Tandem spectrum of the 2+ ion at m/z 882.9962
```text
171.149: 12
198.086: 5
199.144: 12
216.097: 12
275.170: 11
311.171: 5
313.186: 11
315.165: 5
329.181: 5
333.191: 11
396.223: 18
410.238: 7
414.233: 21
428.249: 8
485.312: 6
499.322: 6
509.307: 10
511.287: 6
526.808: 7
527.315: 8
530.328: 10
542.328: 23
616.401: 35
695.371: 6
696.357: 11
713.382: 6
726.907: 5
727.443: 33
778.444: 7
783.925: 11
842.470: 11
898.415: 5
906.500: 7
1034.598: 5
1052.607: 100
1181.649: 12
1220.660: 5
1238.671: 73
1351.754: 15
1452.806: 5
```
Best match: VVNTLGEPIDGKGPIGAK
Estimated confidence: 0.99
Share of listed intensity explained: 86% | Bond coverage: 11 of 17 | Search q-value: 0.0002 | Source protein: ATP synthase subunit alpha (atpA, Q9KNH3) | Protein's organism: Vibrio cholerae | Neutral mass: 1763.978 Da
Assigned peaks: y3 (275.170) | y5 (485.312) | y6 (542.328) | y8 (727.443) | y9 (842.470) | y11 (1052.607) | y11²⁺ (526.808) | y12 (1181.649) | y13 (1238.671) | y14 (1351.754) | y15 (1452.806) | y15²⁺ (726.907) | y16²⁺ (783.925) | b2 (199.144) | b3 (313.186) | b4 (414.233) | b5 (527.315) | b7 (713.382) | y11-H2O (1034.598) | y13-H2O (1220.660) | b4-H2O (396.223) | b5-H2O (509.307) | b7-H2O (695.371) | b7-NH3 (696.357) | a2 (171.149) | a5 (499.322) | NT-H2O internal (198.086) | NT internal (216.097) | NTL-H2O internal (311.171) | VNT internal (315.165) | NTL internal (329.181) | VNTL internal (428.249) | PIDGK internal (511.287)

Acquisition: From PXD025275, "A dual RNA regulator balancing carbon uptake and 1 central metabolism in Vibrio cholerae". Species: Vibrio cholerae O1 biovar El Tor str. N16961. Anti-FLAG co-immunoprecipitation from mid-log LB cultures; SP3 cleanup, reduction, alkylation, trypsin digestion; nanoLC on Acclaim PepMap C18 (50 cm) coupled to Q Exactive Plus; Proteome Discoverer SequestHT search. Conditions of this sample: material: cell lysate immunoprecipitate; genotype: wild type with SPA-tagged vcdP over-expression plasmid; treatment: anti-FLAG pull-down; medium: LB; time: mid-log phase. Proteins were subjected to digestion with trypsin. The spectra come from Q Exactive Plus, and fragmentation was by HCD.